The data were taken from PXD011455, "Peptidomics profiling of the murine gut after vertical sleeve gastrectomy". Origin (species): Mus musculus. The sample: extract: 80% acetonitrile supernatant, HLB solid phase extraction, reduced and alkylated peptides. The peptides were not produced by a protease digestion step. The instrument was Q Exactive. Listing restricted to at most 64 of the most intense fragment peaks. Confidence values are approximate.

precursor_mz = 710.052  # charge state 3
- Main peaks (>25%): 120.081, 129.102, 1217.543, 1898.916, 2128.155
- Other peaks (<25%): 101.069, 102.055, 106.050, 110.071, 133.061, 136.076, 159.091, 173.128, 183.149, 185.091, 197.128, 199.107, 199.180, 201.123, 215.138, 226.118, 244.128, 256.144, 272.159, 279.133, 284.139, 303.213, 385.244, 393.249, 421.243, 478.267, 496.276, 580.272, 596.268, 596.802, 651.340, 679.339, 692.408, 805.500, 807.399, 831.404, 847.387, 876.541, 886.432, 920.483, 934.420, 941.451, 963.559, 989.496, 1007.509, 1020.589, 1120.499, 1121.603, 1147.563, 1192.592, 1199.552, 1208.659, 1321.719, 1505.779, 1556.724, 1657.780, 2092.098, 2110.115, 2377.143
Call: (pyro)-QPKDQVQISTGSALFIEKR (99%)
Modified residues: cyclisation to pyroglutamate on the N-terminus
Elemental formula: C94H154N26O30
Backbone bonds with an ion: 11 of 18
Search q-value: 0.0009
Protein match: Serine protease inhibitor A3N (Serpina3n, Q91WP6)
Residues: 126-144
Order taken from the database: Q1-Q5, F15-E17, K18-R19
Labelled peaks:
303.213	y2
692.408	y5
805.500	y6
876.541	y7
963.559	y8
1020.589	y9
1208.659	y11
580.272	b5
679.339	b6
807.399	b7
920.483	b8
1007.509	b9
989.496	b9-H2O
1147.563	b11-H2O
272.159	internal SAL
102.055	imm E
120.081	imm F